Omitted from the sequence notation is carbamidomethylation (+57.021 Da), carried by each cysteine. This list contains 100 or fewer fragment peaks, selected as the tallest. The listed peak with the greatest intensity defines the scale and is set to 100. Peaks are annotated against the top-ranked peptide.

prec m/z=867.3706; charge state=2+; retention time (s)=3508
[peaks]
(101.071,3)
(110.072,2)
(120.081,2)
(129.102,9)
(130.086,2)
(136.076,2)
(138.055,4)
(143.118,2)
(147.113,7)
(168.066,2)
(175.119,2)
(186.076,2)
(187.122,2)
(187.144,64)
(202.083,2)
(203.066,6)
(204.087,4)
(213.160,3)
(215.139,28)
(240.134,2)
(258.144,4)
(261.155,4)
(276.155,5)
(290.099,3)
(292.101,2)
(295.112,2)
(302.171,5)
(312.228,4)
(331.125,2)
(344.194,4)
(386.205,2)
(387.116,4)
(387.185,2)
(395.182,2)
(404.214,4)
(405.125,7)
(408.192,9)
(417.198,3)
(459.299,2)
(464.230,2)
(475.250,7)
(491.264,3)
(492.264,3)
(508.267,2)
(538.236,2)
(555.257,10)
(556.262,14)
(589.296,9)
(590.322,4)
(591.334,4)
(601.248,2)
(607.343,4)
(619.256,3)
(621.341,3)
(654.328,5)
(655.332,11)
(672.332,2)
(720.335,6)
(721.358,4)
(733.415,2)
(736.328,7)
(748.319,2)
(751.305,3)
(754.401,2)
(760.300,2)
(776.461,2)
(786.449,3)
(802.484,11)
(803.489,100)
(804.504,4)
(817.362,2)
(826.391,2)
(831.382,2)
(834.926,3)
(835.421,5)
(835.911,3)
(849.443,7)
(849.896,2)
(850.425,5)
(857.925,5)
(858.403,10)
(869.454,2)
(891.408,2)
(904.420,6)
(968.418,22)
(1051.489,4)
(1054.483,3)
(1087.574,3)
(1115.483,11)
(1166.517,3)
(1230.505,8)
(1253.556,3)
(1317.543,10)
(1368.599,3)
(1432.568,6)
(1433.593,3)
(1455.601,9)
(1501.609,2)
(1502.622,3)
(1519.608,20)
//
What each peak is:
  147.113 y1 +K
  276.155 y2 +E
  404.214 y3 +Q
  475.250 y4 +A
  589.296 y5 +N
  720.335 y6 +M
  968.418 y8 +TM(ox)
  1115.483 y9 +F
  1230.505 y10 +D
  1317.543 y11 +S
  1432.568 y12 +D
  1519.608 y13 +S
  760.300 y13(2+)
  215.139 b2 +TL
  302.171 b3 +S
  417.198 b4 +D
  619.256 b6 +SD
  129.102 y1-H2O
  130.086 y1-NH3
  258.144 y2-H2O
  386.205 y3-H2O
  387.185 y3-NH3
  904.420 y8-CH4SO
  1051.489 y9-CH4SO
  1166.517 y10-CH4SO
  1455.601 y13-CH4SO
  1501.609 y13-H2O
  751.305 y13-H2O(2+)
  601.248 b6-H2O
  748.319 b7-H2O
  187.144 a2
  290.099 int SDS
  405.125 int SDSD
  101.071 immonium Q
  120.081 immonium F
  1502.622 y13-H2O 13C
Plausible peptides:
1) TLSDSDFTM(ox)MNAQEK: 0.55
2) TLSDSDFTMM(ox)NAQEK: 0.45
Observed mass: 1732.727 Da

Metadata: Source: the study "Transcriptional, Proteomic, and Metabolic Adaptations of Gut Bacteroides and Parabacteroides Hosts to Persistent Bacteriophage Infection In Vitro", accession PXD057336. The protease here was trypsin. The fragmentation method was HCD, and the measurements were made on Orbitrap Exploris 480.